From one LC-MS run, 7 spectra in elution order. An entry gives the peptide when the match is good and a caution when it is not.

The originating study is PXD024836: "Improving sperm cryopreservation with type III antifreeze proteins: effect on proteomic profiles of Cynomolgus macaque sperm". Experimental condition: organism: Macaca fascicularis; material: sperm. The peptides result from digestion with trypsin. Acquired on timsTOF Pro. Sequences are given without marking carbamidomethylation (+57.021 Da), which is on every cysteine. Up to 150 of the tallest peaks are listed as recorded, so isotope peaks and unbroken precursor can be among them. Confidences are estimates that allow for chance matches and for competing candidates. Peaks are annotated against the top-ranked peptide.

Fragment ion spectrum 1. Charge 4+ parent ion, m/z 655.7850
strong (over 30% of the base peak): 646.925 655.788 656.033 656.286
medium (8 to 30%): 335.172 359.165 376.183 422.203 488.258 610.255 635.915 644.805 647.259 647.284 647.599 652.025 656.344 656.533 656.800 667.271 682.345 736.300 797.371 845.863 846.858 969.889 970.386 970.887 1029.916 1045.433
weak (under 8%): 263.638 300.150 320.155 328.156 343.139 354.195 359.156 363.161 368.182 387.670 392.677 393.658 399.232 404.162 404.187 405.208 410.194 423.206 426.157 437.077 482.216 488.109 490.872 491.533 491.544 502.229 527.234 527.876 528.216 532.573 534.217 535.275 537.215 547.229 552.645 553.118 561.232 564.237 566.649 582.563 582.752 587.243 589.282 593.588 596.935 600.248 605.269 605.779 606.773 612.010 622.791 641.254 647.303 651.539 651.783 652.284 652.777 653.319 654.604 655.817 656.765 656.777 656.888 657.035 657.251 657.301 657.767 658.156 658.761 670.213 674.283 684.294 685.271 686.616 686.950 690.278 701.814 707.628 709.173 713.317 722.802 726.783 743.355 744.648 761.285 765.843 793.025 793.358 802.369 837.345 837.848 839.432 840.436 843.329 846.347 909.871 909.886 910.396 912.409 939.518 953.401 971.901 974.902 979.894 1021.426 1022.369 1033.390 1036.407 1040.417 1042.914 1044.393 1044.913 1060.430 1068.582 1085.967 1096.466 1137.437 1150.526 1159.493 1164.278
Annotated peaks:
ion	m/z
y3	335.172
y4	422.203
y6	682.345
y7	797.371
y10	1150.526
y12++	701.814
y13++	765.843
y14++	845.863
y14+++	564.237
y15++	909.886
b3	359.165
b7	802.369
b11++	667.271
b12+++	490.872
b13+++	527.876
b16++	969.889
b16+++	646.925
y4-H2O	404.187
y14-NH3++	837.345
y17-H2O++	1029.916
b5-H2O++	263.638
b6-H2O++	328.156
b7-H2O++	392.677
b8-H2O	912.409
b9-NH3++	537.215
b11-NH3++	658.761
prec-NH3++++	651.539
prec++++	655.788
int. LDF	376.183
int. FISG	405.208
y4 13C	423.206
b16+++ 13C	647.259
b16+++ 13C2	647.599
prec++++ 13C	656.033
prec++++ 13C2	656.286
prec++++ 13C3	656.533
y14-NH3++ 13C	837.848
b16++ 13C	970.386
b16++ 13C2	970.887
Proposed peptide: RSDKGEEQCQDHQ(-17.03)ELDFISGMK
Probability: 0.25
Runners-up: RSDKGEEQCQ(-17.03)DHQELDFISGMK - 0.10
The doubt is over which residue is modified.

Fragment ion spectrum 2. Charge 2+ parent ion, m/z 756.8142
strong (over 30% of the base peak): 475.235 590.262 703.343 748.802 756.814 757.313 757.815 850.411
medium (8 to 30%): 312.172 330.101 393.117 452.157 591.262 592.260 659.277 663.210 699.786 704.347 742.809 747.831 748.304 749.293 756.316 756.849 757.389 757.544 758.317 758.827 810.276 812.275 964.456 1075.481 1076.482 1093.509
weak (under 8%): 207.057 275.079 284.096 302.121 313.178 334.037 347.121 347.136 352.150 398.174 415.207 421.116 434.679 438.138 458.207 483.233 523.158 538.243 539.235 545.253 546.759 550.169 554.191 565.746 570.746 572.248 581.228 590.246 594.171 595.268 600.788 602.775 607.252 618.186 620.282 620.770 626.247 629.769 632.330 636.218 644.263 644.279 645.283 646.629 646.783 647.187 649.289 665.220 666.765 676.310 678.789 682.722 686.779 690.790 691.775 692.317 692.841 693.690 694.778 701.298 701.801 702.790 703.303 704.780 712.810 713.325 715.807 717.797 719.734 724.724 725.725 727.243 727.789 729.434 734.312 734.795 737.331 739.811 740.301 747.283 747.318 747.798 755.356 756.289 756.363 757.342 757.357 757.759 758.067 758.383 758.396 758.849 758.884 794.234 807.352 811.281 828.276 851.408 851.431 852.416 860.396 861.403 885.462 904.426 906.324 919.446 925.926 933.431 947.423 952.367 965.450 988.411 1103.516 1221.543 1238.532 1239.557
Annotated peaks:
ion	m/z
y2	312.172
y3	475.235
y4	590.262
y5	703.343
y6	850.411
y7	964.456
y8	1075.481
y8++	538.243
y9	1238.532
y10++	699.786
b2	275.079
b3	438.138
b5	663.210
b6	810.276
y3-NH3	458.207
y4-H2O	572.248
y7-NH3	947.423
y10-H2O++	690.790
b3-NH3	421.116
prec-H2O++	747.798
prec++	756.814
y2 13C	313.178
y4 13C	591.262
y4 13C2	592.260
y5 13C	704.347
prec++ 13C	757.313
b6 13C	811.281
y6 13C	851.408
y8 13C	1076.482
Proposed peptide: NCYQ(-17.03)NFLDYHR
Probability: 0.70

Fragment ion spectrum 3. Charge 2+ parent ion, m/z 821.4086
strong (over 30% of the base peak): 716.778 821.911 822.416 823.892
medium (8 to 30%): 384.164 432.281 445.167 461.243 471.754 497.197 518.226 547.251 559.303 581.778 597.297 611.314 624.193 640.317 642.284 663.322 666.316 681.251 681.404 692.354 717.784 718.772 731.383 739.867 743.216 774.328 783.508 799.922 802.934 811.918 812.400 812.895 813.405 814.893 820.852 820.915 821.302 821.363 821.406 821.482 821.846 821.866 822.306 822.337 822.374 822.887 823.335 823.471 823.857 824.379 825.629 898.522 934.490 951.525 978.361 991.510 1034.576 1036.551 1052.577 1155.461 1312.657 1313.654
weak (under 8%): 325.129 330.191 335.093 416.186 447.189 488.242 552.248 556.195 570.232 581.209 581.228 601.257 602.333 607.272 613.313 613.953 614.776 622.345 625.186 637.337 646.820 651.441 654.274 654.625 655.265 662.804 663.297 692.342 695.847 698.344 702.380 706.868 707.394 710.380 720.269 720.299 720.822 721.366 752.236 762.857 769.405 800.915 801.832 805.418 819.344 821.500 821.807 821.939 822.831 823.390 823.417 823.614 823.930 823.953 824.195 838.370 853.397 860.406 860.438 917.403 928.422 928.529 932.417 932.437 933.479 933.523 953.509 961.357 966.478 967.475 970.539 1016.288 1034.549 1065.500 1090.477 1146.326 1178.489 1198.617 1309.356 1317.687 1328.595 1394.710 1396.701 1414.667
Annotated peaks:
ion	m/z
y5	611.314
y6	710.380
y7	823.471
y8	951.525
y9	1052.577
y11	1312.657
b7	819.344
b8	932.437
y8-H2O	933.523
y8-NH3	934.490
y9-H2O	1034.576
y10-NH3	1198.617
y12-NH3	1394.710
prec-H2O++	812.400
prec-NH3++	812.895
prec++	821.406
y11 13C	1313.654
Proposed peptide: TEVN(-17.03)YTQLVDLHAR
Probability: 0.40

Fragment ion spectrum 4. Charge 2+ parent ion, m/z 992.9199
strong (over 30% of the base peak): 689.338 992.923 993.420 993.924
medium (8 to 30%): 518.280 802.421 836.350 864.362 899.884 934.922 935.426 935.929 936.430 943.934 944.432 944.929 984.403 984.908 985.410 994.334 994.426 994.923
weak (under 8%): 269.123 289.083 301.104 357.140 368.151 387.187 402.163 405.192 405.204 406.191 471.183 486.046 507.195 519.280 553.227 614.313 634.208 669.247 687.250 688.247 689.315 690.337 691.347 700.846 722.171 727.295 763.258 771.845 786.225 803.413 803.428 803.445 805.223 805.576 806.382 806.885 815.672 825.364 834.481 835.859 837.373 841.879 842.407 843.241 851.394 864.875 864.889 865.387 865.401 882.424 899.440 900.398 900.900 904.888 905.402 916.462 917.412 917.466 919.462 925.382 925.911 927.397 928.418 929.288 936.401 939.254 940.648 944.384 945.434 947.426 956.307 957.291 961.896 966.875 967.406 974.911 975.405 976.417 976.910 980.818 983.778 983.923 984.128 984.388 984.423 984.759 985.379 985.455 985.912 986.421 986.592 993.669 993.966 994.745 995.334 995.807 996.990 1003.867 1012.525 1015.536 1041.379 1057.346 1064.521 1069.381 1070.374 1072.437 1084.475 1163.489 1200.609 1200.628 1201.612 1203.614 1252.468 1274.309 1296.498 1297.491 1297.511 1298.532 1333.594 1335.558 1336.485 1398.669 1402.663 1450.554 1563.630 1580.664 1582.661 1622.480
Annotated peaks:
ion	m/z
y3	405.192
y4	518.280
y6	689.338
y7	802.421
y8	916.462
y11	1200.628
y15++	835.859
y16++	864.362
y17++	899.884
y18++	935.426
b5	402.163
b10	956.307
b11	1069.381
b13	1296.498
b16	1580.664
y3-H2O	387.187
y5-H2O	614.313
y8-NH3	899.440
y9-NH3	1012.525
y13-H3PO4	1398.669
b6-H2O	471.183
b8-H3PO4	687.250
b10-NH3	939.254
b14-NH3	1336.485
b15-NH3	1450.554
b16-NH3	1563.630
a11	1041.379
prec-H3PO4++	943.934
prec-H2O++	983.923
prec-NH3++	984.403
prec++	992.923
y4 13C	519.280
b8-H3PO4 13C	688.247
y6 13C	690.337
y7 13C	803.428
y8 13C	917.466
y18++ 13C	935.929
y18++ 13C2	936.430
prec-H3PO4++ 13C	944.432
prec-H3PO4++ 13C2	944.929
prec-H3PO4++ 13C3	945.434
prec-NH3++ 13C	984.908
prec-NH3++ 13C2	985.410
prec-NH3++ 13C3	985.912
prec++ 13C	993.420
prec++ 13C2	993.924
prec++ 13C3	994.426
b13 13C	1297.511
Proposed peptide: DAAGSSS(+79.97)EGNLNLGNLEEK
Probability: 0.60
Runners-up: DAAGSS(+79.97)SEGNLNLGNLEEK - 0.35; DAAGS(+79.97)SSEGNLNLGNLEEK - 0.05
The doubt is over which residue is modified.

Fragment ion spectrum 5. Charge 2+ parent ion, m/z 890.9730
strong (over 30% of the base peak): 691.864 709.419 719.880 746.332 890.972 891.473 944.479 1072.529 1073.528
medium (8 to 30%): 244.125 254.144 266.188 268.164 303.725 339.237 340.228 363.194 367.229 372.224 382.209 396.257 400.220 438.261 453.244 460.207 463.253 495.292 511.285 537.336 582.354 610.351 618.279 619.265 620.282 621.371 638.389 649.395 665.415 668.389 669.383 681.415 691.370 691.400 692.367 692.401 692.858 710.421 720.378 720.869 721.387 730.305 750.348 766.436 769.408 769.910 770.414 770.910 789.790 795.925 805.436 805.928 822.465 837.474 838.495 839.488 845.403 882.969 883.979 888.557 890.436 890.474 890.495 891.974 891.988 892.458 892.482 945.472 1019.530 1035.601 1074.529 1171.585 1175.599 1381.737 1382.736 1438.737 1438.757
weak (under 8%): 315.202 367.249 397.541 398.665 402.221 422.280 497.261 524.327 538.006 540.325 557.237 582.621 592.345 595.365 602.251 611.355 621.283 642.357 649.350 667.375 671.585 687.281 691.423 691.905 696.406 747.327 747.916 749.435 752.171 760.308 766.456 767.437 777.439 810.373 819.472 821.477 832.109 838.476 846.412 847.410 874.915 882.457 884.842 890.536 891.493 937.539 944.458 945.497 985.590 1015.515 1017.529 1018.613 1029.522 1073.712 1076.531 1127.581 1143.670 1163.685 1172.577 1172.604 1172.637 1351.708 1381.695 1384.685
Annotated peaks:
ion	m/z
y3	363.194
y4	460.207
y6	618.279
y7	746.332
y8	845.403
y9	944.479
y10	1015.515
y11	1072.529
y12	1171.585
y14	1381.737
y14++	691.370
y15	1438.757
y15++	719.880
y16++	769.408
b3	244.125
b5	400.220
b6	497.261
b7	610.351
b8	709.419
b9	766.436
b10	837.474
b12	1035.601
b13	1163.685
y17-H2O++	795.925
b5-H2O	382.209
b7-H2O	592.345
b8-H2O	691.423
b10-H2O	819.472
a5	372.224
a7	582.354
prec-NH3++	882.457
prec++	890.972
int. GPL	268.164
int. VGPL	367.229
int. PLVGAV	537.336
b7 13C	611.355
b8 13C	710.421
y15++ 13C	720.378
b9 13C	767.437
y16++ 13C	769.910
y16++ 13C2	770.414
y16++ 13C3	770.910
b10 13C	838.476
y8 13C	846.412
prec++ 13C	891.473
prec++ 13C2	891.974
prec++ 13C3	892.482
y11 13C	1073.528
y11 13C2	1074.529
y14 13C	1382.736
Proposed peptide: TAAVGPLVGAVVQGTN(-17.03)STR
Probability: 0.70

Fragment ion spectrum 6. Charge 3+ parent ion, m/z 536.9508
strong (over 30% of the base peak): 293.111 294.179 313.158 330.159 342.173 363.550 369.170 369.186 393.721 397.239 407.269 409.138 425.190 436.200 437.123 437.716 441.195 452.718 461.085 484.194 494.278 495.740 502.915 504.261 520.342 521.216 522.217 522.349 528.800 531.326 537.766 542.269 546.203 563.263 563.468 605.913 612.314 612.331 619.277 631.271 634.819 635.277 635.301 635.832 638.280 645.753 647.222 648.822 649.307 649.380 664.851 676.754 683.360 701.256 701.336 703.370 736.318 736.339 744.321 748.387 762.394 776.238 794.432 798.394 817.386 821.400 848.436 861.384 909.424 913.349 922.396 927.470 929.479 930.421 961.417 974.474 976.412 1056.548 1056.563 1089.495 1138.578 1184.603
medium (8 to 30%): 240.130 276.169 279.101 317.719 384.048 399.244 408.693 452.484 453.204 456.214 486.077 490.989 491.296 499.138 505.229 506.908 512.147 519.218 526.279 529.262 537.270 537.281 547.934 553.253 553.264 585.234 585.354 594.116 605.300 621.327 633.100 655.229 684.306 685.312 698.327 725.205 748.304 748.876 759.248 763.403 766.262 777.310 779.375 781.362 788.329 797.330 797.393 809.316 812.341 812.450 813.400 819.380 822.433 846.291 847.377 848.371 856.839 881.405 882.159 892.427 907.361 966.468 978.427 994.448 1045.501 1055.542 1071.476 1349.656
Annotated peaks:
ion	m/z
y2	294.179
y4	520.342
y5	649.380
y6	812.450
y7	927.470
y9	1184.603
y12++	748.387
b7	797.393
b9	1089.495
y2-H2O	276.169
y6-H2O	794.432
b7-H2O	779.375
b9-H2O	1071.476
Proposed peptide: LDLT(-18.01)EKDYEILFK
Probability: 0.20
Runners-up: LD(-18.01)LTEKDYEILFK - 0.15
The doubt is over which residue is modified.

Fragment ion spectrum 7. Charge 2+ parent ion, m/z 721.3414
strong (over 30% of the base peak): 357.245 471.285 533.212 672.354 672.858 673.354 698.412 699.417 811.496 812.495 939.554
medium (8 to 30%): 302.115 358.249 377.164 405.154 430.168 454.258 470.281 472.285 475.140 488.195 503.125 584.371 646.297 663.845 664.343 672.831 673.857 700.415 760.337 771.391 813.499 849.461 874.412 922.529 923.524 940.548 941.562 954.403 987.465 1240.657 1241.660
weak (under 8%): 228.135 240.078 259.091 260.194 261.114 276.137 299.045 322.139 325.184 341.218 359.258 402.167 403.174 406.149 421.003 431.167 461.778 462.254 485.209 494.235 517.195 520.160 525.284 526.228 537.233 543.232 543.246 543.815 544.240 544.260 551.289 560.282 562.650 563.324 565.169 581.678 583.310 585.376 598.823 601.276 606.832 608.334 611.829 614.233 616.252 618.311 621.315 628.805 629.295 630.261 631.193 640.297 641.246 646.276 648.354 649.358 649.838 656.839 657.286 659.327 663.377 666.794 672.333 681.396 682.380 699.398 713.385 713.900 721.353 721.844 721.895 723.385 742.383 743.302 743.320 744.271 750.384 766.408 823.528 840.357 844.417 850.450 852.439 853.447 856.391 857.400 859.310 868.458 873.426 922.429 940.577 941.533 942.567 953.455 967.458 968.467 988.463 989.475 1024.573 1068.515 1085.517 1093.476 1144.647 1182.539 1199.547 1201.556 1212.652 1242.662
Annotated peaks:
ion	m/z
y2	260.194
y3	357.245
y4	471.285
y5	584.371
y6	698.412
y7	811.496
y8	939.554
y8++	470.281
y9++	543.815
b2	299.045
b5	631.193
b6	744.271
y4-NH3	454.258
y8-NH3	922.529
y11-H3PO4	1212.652
y11-H3PO4++	606.832
b4-H3PO4	405.154
b5-H3PO4	533.212
b6-H3PO4	646.297
b7-H3PO4	760.337
b8-H3PO4	873.426
b9-H3PO4	987.465
prec-H3PO4++	672.354
int. LNP	325.184
int. INL	341.218
y3 13C	358.249
y4 13C	472.285
y5 13C	585.376
prec-H3PO4++ 13C	672.858
prec-H3PO4++ 13C2	673.354
prec-H3PO4++ 13C3	673.857
y6 13C	699.417
y6 13C2	700.415
y7 13C	812.495
y7 13C2	813.499
y8-NH3 13C	923.524
b9-H3PO4 13C	988.463
b9-H3PO4 13C2	989.475
Proposed peptide: MS(+79.97)GFQINLNPLK
Probability: 0.98
Order taken from the database: M1-S2, L11-K12